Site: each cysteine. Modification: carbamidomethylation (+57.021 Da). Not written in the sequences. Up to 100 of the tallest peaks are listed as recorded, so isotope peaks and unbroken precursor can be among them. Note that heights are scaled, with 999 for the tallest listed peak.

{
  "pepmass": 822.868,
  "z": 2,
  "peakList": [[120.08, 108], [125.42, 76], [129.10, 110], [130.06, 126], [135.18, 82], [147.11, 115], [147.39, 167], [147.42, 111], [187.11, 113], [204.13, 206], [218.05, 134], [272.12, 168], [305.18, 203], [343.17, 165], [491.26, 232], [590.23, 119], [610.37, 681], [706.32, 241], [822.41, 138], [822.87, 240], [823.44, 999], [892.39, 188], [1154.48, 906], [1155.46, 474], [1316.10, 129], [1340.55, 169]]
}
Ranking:
1) RGYVDDGEFDWTGK: very likely
Modified residues: none | Explained intensity: 44% | Bond coverage: 6 of 13 | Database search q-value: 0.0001 | Order not fixed by the main ion series: R1-D6, G7-E8, F9-D10
Peak annotations:
* 120.08 = Imm-F
* 129.10 = y1-H2O
* 147.11 = y1
* 187.11 = y2-NH3
* 204.13 = y2
* 305.18 = y3
* 491.26 = y4
* 706.32 = b6
* 822.87 = precursor++
* 892.39 = b8
* 1154.48 = b10
* 1340.55 = b11

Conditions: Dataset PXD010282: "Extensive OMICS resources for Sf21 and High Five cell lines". The study's record names Spodoptera frugiperda and Trichoplusia ni. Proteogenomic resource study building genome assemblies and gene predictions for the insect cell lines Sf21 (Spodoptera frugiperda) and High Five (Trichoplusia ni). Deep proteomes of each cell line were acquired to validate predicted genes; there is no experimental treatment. Sample details: strain: High Five; material: cells; extract: tryptic peptides, high pH reversed-phase prefractionated; method: MaxQuant Andromeda peak list, HCD FTMS. The protease used was trypsin. Fragments with a clear isotope pattern were recalculated as singly charged ions.